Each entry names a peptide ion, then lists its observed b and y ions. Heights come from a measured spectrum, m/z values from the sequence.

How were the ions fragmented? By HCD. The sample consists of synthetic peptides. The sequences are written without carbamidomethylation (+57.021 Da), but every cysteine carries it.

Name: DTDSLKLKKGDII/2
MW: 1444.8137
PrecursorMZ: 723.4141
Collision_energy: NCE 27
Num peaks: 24
132.102 1 y1+
217.082 4 b2+
245.186 5 y2+
332.109 4 b3+
419.141 9 b4+
457.805 2 y8++
514.347 1 y9++
515.301 3 b9++
532.225 4 b5+
543.811 2 b10++
545.329 9 y5+
557.863 19 y10++
601.325 30 b11++
615.377 9 y11++
657.867 100 b12++
665.901 37 y12++
673.424 9 y6+
773.404 8 b7+
786.508 14 y7+
901.499 4 b8+
914.603 15 y8+
1027.687 3 y9+
1029.594 4 b9+
1201.642 4 b11+

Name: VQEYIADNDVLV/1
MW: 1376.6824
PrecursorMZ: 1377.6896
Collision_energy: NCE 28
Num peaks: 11
228.134 46 b2+
357.177 76 b3+
520.240 100 b4+
633.324 86 b5+
704.361 34 b6+
745.373 6 y7+
819.388 33 b7+
933.431 12 b8+
1048.458 66 b9+
1147.527 51 b10+
1260.611 11 b11+

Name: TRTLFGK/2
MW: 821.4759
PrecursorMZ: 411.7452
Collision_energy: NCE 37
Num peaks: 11
147.113 87 y1+
204.134 77 y2+
258.156 28 b2+
310.182 6 b5++
351.203 18 y3+
359.204 50 b3+
464.287 3 y4+
472.288 100 b4+
565.334 6 y5+
619.356 36 b5+
676.378 34 b6+

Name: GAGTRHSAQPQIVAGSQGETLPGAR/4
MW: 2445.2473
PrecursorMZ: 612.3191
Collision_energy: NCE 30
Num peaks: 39
129.066 3 b2+
175.119 4 y1+
186.087 2 b3+
200.619 17 y4++
257.161 2 y5++
303.178 5 y3+
364.516 1 b11+++
400.230 100 y4+
433.715 3 b9++
435.234 5 b13+++
443.236 1 b5+
458.913 4 b14+++
464.746 1 y9++
477.920 3 b15+++
482.241 2 b10++
506.931 4 b16+++
513.314 15 y5+
546.271 24 b11++
568.624 10 b18+++
572.291 1 y12++
602.813 35 b12++
614.362 34 y6+
645.321 3 b20+++
652.347 30 b13++
687.865 16 b14++
715.366 2 b22+++
716.376 16 b15++
738.364 2 b8+
743.405 8 y7+
759.892 8 b16++
800.426 19 y8+
823.922 9 b17++
852.432 12 b18++
866.423 10 b9+
916.954 6 b19++
928.485 2 y9+
967.477 6 b20++
1303.687 1 b13+
1374.724 1 b14+

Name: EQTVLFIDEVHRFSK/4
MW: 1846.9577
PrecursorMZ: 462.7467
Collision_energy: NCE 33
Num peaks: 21
147.113 39 y1+
234.145 15 y2+
258.108 14 b2+
337.690 10 y5++
359.156 14 b3+
381.213 7 y3+
387.224 18 y6++
451.746 23 y7++
458.225 13 b4+
497.277 2 y12+++
509.259 100 y8++
537.314 16 y4+
565.801 72 y9++
571.309 11 b5+
639.336 43 y10++
674.373 43 y5+
695.878 16 y11++
745.412 4 y12++
902.484 8 y7+
1017.511 21 y8+
1130.595 3 y9+

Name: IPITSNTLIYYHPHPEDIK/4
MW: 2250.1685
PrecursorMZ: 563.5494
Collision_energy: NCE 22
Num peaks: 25
147.113 6 y1+
211.144 5 b2+
260.197 26 y2+
301.163 4 y5++
324.228 2 b3+
418.219 2 y7++
433.544 9 y10+++
471.238 9 y11+++
486.749 6 y8++
508.933 6 y12+++
512.308 4 b5+
568.280 16 y9++
626.351 8 b6+
643.323 3 y16+++
649.812 64 y10++
664.667 28 b17+++
681.018 4 y17+++
706.354 100 y11++
713.369 9 y18+++
727.398 41 b7+
738.378 3 y6+
762.896 10 y12++
835.431 7 y7+
840.483 14 b8+
953.567 3 b9+

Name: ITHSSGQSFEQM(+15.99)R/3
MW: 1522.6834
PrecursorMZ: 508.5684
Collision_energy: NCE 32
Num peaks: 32
175.119 14 y1+
215.139 5 b2+
220.119 1 b4++
225.610 3 y3++
290.131 2 y4++
292.145 1 b6++
322.154 15 y2+
352.198 15 b3+
356.175 9 b7++
363.666 15 y5++
399.691 7 b8++
407.182 5 y6++
439.230 13 b4+
450.213 71 y3+
471.211 1 y7++
473.225 1 b9++
526.262 6 b5+
537.746 1 b10++
543.238 1 y9++
579.255 100 y4+
583.283 16 b6+
586.754 1 y10++
655.283 1 y11++
705.807 1 y12++
711.342 23 b7+
726.324 27 y5+
798.374 21 b8+
813.356 21 y6+
945.442 2 b9+
1074.485 1 b10+
1085.468 1 y9+
1172.500 1 y10+